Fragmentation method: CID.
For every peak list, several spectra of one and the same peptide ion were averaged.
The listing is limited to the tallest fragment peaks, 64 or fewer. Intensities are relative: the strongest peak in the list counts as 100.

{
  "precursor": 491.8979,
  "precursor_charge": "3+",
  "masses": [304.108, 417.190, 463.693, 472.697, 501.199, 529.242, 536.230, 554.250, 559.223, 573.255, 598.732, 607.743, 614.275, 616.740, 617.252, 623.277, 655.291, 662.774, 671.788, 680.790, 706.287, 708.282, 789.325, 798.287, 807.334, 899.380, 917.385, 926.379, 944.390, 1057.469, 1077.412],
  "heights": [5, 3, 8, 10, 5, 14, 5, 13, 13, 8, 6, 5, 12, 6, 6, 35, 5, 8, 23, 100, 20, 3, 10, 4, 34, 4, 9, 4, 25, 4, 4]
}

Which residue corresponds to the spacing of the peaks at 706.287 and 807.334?
The gap is 101.047, which matches threonine (T), residue mass 101.048.

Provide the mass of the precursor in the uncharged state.
With 1.00728 as the proton mass, (m/z − 1.00728) × 3 = 1472.672 Da.

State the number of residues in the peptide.
It has 12 residues.

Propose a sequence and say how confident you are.
IDTSLHTFDC(+57.02)HK (prob. 99%)

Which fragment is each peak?
internal DTS	304.108
b4+	417.190
y7-H2O++	463.693
y7++	472.697
internal HTFD	501.199
y8++	529.242
y4+	559.223
y10-H2O++	614.275
y10++	623.277
y11-H2O++	671.788
y11++	680.790
y5+	706.287
y6-H2O+	789.325
y6+	807.334
y7-H2O+	926.379
y7+	944.390
y8+	1057.469

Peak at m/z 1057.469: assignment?
Peak at m/z 1057.469, assigned y8+: the last 8 residues (LHTFDCHK), charge 1+.

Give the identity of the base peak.
Peak at m/z 680.790, assigned y11++: the last 11 residues (DTSLHTFDCHK), charge 2+.

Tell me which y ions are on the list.
y4, y5, y6, y7, y8, y10 and y11.

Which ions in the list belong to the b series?
b4.